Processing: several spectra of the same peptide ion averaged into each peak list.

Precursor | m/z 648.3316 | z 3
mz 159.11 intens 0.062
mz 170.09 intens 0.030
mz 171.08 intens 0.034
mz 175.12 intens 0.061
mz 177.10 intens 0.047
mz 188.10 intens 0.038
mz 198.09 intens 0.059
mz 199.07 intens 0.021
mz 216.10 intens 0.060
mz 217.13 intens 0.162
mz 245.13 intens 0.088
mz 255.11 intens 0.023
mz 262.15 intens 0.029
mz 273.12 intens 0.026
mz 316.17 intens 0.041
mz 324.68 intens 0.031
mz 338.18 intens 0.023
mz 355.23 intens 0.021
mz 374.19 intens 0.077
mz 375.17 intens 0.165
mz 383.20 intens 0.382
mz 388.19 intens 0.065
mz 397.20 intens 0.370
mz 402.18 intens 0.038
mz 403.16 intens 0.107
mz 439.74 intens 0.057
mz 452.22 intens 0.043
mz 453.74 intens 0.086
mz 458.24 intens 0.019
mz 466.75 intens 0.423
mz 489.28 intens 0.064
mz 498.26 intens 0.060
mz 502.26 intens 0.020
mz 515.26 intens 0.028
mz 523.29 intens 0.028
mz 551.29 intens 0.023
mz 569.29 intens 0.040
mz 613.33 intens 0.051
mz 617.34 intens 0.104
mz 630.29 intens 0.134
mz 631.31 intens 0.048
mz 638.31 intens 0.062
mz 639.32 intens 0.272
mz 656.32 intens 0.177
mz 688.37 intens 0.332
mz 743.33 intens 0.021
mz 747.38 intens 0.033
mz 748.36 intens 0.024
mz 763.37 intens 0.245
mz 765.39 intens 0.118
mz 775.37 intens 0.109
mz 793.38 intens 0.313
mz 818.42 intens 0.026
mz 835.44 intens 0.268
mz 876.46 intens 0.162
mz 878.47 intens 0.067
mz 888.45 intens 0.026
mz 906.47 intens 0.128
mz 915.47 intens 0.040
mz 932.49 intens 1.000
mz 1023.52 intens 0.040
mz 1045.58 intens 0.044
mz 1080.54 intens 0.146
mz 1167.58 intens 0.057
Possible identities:
  SVM[Carbamidomethyl]IDASHLPFAQNISR (50%)
  [Carbamidomethyl]-SVMIDASHLPFAQNISR (45%)
Protein's organism: Escherichia coli
Assigned peaks for the leading candidate:
m/z 175.12: y1 +R
m/z 262.15: y2 +S
m/z 489.28: y4 +NI
m/z 617.34: y5 +Q
m/z 688.37: y6 +A
m/z 835.44: y7 +F
m/z 932.49: y8 +P
m/z 466.75: y8++
m/z 1045.58: y9 +L
m/z 523.29: y9++
m/z 375.17: b3 +SVM[Carbamidomethyl]
m/z 818.42: y7-NH3
m/z 915.47: y8-NH3
m/z 458.24: y8-NH3++
m/z 159.11: a2
m/z 217.13: int PF-CO
m/z 245.13: int PF
m/z 316.17: int PFA
m/z 338.18: int SHL

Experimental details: The sample was sourced from Escherichia coli. Precursors were fragmented using HCD.